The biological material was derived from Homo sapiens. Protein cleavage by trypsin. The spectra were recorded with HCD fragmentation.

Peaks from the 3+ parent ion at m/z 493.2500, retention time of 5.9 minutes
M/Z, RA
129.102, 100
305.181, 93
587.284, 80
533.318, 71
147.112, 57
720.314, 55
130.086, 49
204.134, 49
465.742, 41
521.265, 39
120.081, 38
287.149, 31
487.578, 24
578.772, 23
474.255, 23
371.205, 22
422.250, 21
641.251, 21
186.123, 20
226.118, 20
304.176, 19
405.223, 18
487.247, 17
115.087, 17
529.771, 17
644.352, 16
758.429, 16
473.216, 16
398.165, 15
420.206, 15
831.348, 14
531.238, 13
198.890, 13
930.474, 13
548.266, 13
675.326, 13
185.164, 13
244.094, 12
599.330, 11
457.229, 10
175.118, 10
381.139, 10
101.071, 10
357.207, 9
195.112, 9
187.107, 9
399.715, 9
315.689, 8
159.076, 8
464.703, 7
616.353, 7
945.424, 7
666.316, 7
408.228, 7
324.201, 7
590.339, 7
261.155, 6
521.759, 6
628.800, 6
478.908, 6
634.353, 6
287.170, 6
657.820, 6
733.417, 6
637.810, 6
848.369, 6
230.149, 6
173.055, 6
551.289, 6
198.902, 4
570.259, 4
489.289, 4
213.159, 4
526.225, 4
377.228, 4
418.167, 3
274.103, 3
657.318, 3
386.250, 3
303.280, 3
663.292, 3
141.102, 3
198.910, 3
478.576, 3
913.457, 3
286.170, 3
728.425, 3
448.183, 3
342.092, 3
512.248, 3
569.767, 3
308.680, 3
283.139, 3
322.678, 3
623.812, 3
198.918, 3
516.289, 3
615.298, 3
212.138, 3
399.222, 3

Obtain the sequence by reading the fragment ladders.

The precursor is at m/z 493.2500, its charge is 3+, and its neutral mass is 1476.728 Da.

y fragments, read from the C-terminus, starting with one water and one proton (19.018):
y1 147.112: +128.094 = K
y2 204.134: +57.022 = G
y3 305.181: +101.047 = T
y4 420.206: +115.025 = D
y5 548.266: +128.060 = Q
y6 663.292: +115.026 = D
y7 720.314: +57.022 = G
y8 848.369: +128.055 = Q
y9 945.424: +97.055 = P
Delta (MH+ - last y): 532.31 = residues left unassigned

b series (read from the N-terminus; start 1.007, a proton):
b2 304.176: +303.169 = possibly F + R (order not shown)
b3 405.223: +101.047 = T
b4 533.318: +128.095 = K
b6 758.429: +225.111 = possibly P + Q (order not shown)
b8 930.474: +172.045 = possibly D + G (order not shown)

Together the steps give [303.169 Da]TKPQGDQDTGK, with each open stretch written as its mass.

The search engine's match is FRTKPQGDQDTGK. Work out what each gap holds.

303.169 = FR (calculated 303.170)
The whole peptide comes to 1476.732 Da, against 1476.728 measured.

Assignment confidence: confident
Annotation:
* 101.071 = Q immonium
* 120.081 = F immonium
* 129.102 = y_1-18
* 130.086 = y_1-17
* 147.112 = y_1
* 159.076 = int TG
* 173.055 = int GD
* 186.123 = y_2-18
* 187.107 = y_2-17
* 204.134 = y_2
* 212.138 = int TK-18
* 226.118 = int PQ
* 230.149 = int TK
* 244.094 = int DQ
* 274.103 = int DTG
* 283.139 = int PQG
* 287.149 = b_2-17
* 287.170 = y_3-18
* 304.176 = b_2
* 305.181 = y_3
* 315.689 = b_5^2
* 371.205 = b_6-17^2
* 377.228 = a_3
* 386.250 = int RTK
* 398.165 = int PQGD
* 399.222 = b_7-18^2
* 399.715 = b_7-17^2
* 405.223 = b_3
* 408.228 = b_7^2
* 420.206 = y_4
* 457.229 = b_8-17^2
* 464.703 = y_9-17^2
* 465.742 = b_8^2
* 473.216 = y_9^2
* 487.247 = p-18^3
* 487.578 = p-17^3
* 516.289 = b_4-17
* 526.225 = int PQGDQ
* 529.771 = b_9^2
* 531.238 = y_5-17
* 533.318 = b_4
* 548.266 = y_5
* 578.772 = b_10-17^2
* 587.284 = b_10^2
* 628.800 = b_11-18^2
* 637.810 = b_11^2
* 641.251 = int PQGDQD
* 657.318 = b_12-18^2
* 663.292 = y_6
* 666.316 = b_12^2
* 720.314 = y_7
* 758.429 = b_6
* 831.348 = y_8-17
* 848.369 = y_8
* 913.457 = b_8-17
* 930.474 = b_8
* 945.424 = y_9